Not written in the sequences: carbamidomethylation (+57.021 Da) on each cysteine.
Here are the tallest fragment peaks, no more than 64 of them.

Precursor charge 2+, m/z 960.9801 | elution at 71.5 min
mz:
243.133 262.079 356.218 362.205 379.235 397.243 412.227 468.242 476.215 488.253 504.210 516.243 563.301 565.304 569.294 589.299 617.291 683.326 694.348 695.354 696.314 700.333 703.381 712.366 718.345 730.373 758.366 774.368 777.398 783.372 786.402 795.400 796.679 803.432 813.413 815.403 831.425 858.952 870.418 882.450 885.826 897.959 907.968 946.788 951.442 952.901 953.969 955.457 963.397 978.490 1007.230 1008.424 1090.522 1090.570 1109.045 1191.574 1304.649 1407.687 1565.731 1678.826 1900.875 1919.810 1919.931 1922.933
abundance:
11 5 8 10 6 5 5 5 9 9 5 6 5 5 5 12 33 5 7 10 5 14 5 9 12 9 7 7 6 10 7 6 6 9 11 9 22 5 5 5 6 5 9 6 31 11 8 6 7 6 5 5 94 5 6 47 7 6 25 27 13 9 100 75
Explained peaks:
mz,ion
777.398,y7
1090.522,y10
1191.574,y11
1304.649,y12
1565.731,y14
783.372,y14++
1678.826,y15
243.133,b2
356.218,b3
516.243,b4
617.291,b5
730.373,b6
831.425,b7
694.348,y13-H2O++
774.368,y14-H2O++
712.366,b6-H2O
813.413,b7-H2O
488.253,a4
589.299,a5
803.432,a7
476.215,int CTLT
504.210,int EICT
Assignment: IEICTLTPDTLTDDSVK - probable
Mods: only the fixed ones | Precursor mass error: +3.1 ppm | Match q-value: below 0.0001 | Measured neutral mass: 1919.946 Da

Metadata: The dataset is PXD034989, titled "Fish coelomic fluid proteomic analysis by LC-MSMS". Protein cleavage by trypsin. Source instrument: timsTOF Pro.